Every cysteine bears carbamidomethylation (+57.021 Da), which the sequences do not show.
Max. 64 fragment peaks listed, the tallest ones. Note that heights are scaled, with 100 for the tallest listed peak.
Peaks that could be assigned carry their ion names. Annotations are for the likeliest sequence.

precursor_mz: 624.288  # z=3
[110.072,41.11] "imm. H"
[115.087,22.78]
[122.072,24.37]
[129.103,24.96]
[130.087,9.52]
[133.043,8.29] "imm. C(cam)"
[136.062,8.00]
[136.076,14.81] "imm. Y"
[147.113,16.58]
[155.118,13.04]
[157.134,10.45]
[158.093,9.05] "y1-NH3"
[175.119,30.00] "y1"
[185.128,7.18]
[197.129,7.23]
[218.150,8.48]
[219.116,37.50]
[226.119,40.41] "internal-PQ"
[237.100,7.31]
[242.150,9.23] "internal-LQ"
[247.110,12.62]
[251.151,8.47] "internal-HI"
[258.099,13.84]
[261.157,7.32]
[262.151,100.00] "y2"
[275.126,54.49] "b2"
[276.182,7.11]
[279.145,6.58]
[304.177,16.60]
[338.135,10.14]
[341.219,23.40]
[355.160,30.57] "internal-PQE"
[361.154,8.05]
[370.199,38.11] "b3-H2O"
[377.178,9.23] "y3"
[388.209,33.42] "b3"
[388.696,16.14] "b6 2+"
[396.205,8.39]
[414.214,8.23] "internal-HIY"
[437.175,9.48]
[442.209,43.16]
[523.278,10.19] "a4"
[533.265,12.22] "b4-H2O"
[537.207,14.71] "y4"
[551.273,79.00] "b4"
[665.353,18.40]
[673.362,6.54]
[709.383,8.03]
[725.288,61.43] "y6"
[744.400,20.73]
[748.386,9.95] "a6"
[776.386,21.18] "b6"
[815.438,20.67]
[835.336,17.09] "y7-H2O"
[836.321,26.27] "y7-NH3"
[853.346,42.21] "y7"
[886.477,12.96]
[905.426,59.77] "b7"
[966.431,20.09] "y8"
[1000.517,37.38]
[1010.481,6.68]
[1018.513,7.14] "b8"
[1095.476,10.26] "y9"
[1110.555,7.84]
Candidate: HHIYPQELQTSCDSR
ID confidence: confident, 99%
Formula: C78H119N25O27S
Explained intensity: 63%
Cleavages seen: 11 of 14
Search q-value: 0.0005
Order taken from the database: P5-Q6, T10-S11

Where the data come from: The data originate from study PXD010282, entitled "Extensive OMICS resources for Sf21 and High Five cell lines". Species in the dataset: Spodoptera frugiperda and Trichoplusia ni. Sample conditions: strain: Sf21; material: cells; extract: tryptic peptides, high pH reversed-phase prefractionated; method: MaxQuant Andromeda peak list, HCD FTMS. Digestion of the proteins employed trypsin. These are deconvoluted peaks, so an ion of higher charge, the precursor included, can appear at its 1+ m/z.